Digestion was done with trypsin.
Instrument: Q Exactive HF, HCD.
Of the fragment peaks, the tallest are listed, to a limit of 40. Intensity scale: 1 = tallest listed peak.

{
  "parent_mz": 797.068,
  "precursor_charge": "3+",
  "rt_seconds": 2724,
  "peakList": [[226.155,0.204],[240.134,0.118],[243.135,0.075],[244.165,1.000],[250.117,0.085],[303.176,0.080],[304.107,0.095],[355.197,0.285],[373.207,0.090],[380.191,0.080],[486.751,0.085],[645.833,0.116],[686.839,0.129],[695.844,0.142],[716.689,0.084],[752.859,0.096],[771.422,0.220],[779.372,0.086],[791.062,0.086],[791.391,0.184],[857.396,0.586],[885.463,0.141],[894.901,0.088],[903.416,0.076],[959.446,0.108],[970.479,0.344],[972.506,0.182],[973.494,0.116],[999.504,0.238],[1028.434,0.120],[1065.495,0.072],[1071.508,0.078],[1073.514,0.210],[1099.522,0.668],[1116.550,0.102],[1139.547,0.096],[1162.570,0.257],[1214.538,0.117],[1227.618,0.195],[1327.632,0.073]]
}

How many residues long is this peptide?
The peptide is 20 residues long.

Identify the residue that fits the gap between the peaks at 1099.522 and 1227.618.
Between the peaks lies a gap of 128.096, matching lysine (K), for which the residue mass is 128.095.

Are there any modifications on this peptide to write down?
No reportable modification.

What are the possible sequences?
LEVRDEDIEKYNNGELVEPK (prob. 0.99)

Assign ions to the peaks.
y2	244.165
y3	373.207
y7	771.422
y8	885.463
y9	999.504
y10	1162.570
y11 2+	645.833
b2	243.135
b7	857.396
b8	970.479
b9	1099.522
b10	1227.618
b11 2+	695.844
b12 2+	752.859
b18 2+	1073.514
y2-H2O	226.155
y3-H2O	355.197
b11-H2O 2+	686.839
precursor-H2O 3+	791.062
precursor-NH3 3+	791.391